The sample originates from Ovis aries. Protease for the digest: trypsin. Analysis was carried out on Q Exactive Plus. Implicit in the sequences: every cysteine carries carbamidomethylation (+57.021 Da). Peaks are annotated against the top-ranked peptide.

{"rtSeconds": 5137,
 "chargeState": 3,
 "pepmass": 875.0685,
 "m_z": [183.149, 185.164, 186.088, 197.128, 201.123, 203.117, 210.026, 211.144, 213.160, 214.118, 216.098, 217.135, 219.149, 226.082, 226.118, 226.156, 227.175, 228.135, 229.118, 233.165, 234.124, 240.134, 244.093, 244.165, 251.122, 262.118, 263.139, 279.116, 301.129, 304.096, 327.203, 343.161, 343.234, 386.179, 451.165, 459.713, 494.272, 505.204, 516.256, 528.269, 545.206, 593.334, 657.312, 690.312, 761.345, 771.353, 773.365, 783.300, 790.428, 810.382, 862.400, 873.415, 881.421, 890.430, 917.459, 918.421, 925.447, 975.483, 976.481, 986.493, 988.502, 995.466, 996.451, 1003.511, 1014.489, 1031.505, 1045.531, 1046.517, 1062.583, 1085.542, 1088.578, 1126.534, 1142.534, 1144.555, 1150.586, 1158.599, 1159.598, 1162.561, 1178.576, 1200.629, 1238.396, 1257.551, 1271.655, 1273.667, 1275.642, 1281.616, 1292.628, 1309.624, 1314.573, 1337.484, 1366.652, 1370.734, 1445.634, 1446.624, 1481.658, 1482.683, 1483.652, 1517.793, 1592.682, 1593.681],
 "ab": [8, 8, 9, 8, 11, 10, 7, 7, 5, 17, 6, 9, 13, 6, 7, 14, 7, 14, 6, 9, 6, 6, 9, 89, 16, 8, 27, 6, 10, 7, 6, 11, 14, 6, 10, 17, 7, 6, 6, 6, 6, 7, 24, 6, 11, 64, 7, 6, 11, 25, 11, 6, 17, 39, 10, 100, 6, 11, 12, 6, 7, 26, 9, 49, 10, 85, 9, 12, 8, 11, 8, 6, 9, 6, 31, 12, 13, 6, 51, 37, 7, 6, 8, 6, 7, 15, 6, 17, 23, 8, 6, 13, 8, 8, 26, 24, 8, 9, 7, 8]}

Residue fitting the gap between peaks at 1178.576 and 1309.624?
The gap is 131.048, which matches methionine (M), residue mass 131.040.

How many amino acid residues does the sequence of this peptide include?
Number of residues: 22.

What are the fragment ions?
[(244.165, "y2"), (343.234, "y3"), (593.334, "y5"), (810.382, "y7"), (881.421, "y8"), (995.466, "y9"), (1142.534, "y10"), (1257.551, "y11"), (1314.573, "y12"), (1445.634, "y13"), (1592.682, "y14"), (229.118, "b3++"), (528.269, "b4"), (657.312, "b5"), (771.353, "b6"), (386.179, "b6++"), (918.421, "b7"), (459.713, "b7++"), (1031.505, "b8"), (516.256, "b8++"), (1178.576, "b9"), (1309.624, "b10"), (1366.652, "b11"), (1481.658, "b12"), (226.156, "y2-H2O"), (1014.489, "b8-NH3"), (890.430, "a7"), (1003.511, "a8"), (1150.586, "a9"), (1281.616, "a10"), (186.088, "NA internal"), (197.128, "VP internal"), (216.098, "EN-CO internal"), (226.082, "EN-H2O internal"), (234.124, "NF-CO internal"), (244.093, "EN internal"), (251.122, "FM-CO internal"), (262.118, "NF internal"), (263.139, "YV internal"), (279.116, "FM internal"), (301.129, "WN internal"), (304.096, "MGD internal"), (451.165, "FMGD internal"), (1593.681, "y14 isotope")]

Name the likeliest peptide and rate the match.
RWNAENFIFMGDFNAGCSYVPK, 0.99

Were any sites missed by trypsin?
1, on the C-terminal side of R1.